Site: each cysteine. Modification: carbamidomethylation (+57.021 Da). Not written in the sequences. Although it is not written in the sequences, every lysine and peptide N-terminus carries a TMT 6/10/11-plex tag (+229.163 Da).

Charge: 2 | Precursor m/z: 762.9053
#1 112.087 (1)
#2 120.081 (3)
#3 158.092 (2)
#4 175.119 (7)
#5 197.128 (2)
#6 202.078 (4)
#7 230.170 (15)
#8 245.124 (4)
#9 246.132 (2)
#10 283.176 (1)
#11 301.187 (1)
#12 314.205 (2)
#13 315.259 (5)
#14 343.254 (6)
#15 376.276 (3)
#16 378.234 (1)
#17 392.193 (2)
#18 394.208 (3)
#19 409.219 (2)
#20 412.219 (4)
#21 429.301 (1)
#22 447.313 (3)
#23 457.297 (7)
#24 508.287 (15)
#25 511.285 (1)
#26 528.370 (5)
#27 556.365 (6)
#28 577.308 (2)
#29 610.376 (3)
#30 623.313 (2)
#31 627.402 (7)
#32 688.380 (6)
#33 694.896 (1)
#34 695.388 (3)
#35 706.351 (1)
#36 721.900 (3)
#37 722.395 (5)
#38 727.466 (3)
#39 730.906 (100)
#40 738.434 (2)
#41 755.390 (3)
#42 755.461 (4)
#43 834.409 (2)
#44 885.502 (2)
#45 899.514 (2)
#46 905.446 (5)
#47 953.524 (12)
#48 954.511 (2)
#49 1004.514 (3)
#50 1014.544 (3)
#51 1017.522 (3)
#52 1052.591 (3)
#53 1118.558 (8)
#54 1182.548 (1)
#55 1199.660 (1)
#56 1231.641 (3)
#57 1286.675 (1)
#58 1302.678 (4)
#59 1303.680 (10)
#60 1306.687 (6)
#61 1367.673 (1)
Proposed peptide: LNVAQM(+15.99)DVFSR - firm, 99%
Formula: C63[13C]4H110N17[15N]O20S
Precursor mass error: -0.6 ppm
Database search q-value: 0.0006
Order taken from the database: F9-S10
Annotated peaks:
precursor-CH4SO(2+) 730.906
y4 508.287
whole tag 230.170
b7-CH4SO 953.524
y10-CH4SO 1118.558
b4 627.402
y1 175.119
b2 457.297
b1 343.254
b3 556.365
y8-CH4SO 905.446
a1 315.259
a3 528.370
b5 755.461
y2-NH3 245.124
imm(F) 120.081
b4-NH3 610.376
a5 727.466
y9-CH4SO 1004.514
b7 1017.522
b8-CH4SO 1052.591
y3-NH3 392.193
y5 623.313
y7-CH4SO 834.409
b5-NH3 738.434
y1-NH3 158.092
y3 409.219
y6-CH4SO 706.351
a2 429.301
b9-CH4SO 1199.660
imm(R-NH3) 112.087
y10 1182.548

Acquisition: The sample material stems from Chryseobacterium sp. P567. Conditions of this sample: strain: WX1; material: cells; time: 24 h; medium: doxycycline degradation medium. Proteolytic enzyme: trypsin. MS instrument: Orbitrap Exploris 480 | fragmentation: HCD.